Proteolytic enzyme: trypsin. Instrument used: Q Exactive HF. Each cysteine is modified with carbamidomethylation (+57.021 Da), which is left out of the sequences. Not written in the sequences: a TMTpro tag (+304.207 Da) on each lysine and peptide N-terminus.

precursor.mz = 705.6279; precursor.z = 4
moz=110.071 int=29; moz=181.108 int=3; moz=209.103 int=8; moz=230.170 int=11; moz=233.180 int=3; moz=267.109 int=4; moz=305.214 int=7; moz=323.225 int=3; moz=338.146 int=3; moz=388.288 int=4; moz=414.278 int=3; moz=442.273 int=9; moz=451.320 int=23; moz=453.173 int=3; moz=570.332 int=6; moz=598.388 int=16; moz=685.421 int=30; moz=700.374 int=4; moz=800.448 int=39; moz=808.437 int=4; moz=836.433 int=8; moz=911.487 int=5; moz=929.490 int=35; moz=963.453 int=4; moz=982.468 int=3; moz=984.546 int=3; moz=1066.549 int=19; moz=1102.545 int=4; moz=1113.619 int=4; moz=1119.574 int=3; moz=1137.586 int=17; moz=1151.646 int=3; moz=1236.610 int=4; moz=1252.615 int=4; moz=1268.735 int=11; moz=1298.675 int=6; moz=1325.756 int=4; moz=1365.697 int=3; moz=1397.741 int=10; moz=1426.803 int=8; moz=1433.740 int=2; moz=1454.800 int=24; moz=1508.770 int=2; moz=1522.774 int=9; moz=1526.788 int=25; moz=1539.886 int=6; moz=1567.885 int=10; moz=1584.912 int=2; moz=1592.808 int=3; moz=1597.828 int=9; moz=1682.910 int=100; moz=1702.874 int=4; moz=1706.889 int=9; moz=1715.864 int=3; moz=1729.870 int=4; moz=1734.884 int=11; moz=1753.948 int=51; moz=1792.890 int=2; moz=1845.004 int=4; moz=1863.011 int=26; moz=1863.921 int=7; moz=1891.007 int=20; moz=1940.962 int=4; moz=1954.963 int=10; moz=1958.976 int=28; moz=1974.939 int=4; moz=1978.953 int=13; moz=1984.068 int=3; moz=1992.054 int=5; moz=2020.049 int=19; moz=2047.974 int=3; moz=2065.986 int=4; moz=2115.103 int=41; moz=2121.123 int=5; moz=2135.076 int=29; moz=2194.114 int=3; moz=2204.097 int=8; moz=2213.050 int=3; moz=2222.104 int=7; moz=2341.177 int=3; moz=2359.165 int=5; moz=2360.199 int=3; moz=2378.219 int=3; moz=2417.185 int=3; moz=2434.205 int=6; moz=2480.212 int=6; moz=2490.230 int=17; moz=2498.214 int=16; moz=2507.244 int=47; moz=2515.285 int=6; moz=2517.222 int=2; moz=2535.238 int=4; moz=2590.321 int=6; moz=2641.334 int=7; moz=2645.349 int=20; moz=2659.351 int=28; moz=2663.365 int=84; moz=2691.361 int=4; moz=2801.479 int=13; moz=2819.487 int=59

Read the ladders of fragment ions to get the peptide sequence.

For precursor m/z 705.6279 and charge 4+: neutral mass 2818.482 Da.

Reading the y ions from the C-terminus, with water plus a proton (19.018) as the start:
y1 451.320: +432.302 = K(+304.21)
y2 598.388: +147.068 = F
y3 685.421: +87.033 = S
y4 800.448: +115.027 = D
y5 929.490: +129.042 = E
y6 1066.549: +137.059 = H
y7 1137.586: +71.037 = A
y8 1252.615: +115.029 = D
y9 1365.697: +113.082 = L/I
y? 1984.068: +618.371 = a gap that fits K(+304.21) + W (order open)
y? 2121.123: +137.055 = H
y? 2378.219: +257.096 = a gap that fits C(+57.02) + P, or E + Q (order open)
Subtract the last y ion from the whole peptide (MH+): 441.27 = H with the terminal +304.21

b ladder (N-terminus first), start = proton (1.007):
b1 442.273: +441.266 = H with the terminal +304.21
b2 570.332: +128.059 = Q
b4 836.433: +266.101 = a gap that fits E + H (order open)
b5 1268.735: +432.302 = K(+304.21)
b6 1325.756: +57.021 = G
b7 1454.800: +129.044 = E
b8 1567.885: +113.085 = L/I
b9 1682.910: +115.025 = D
b10 1753.948: +71.038 = A
b11 1891.007: +137.059 = H
b12 2020.049: +129.042 = E
b13 2135.076: +115.027 = D
b14 2222.104: +87.028 = S
Interval from the last b ion to the full peptide (MH+ less H2O): 579.38 = a gap that fits F + K(+304.21) (order open)

Across the two ladders, b 570.332 to the complement of y 2121.123: 129.04 = E

Record: peptide HQEHKGEIDAHEDSFK, matched; mass 2818.482 Da, calculated. The mass differences alone cannot distinguish L from I.

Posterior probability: 99%
Peak assignments: 110.071 immonium H, 181.108 AH-CO internal, 209.103 AH internal, 267.109 EH internal, 305.214 tag ion, 338.146 AHE internal, 414.278 a1, 442.273 b1, 451.320 y1, 453.173 DAHE internal, 570.332 b2, 598.388 y2, 685.421 y3, 800.448 y4, 808.437 a4, 836.433 b4, 911.487 y5-H2O, 929.490 y5, 1066.549 y6, 1102.545 b14-H2O++, 1119.574 y7-H2O, 1137.586 y7, 1252.615 y8, 1268.735 b5, 1325.756 b6, 1365.697 y9, 1426.803 a7, 1454.800 b7, 1539.886 a8, 1567.885 b8, 1682.910 b9, 1753.948 b10, 1863.011 a11, 1891.007 b11, 1984.068 y12, 1992.054 a12, 2020.049 b12, 2121.123 y13, 2135.076 b13, 2194.114 a14, 2204.097 b14-H2O, 2222.104 b14, 2360.199 y15-H2O, 2378.219 y15, 2819.487 precursor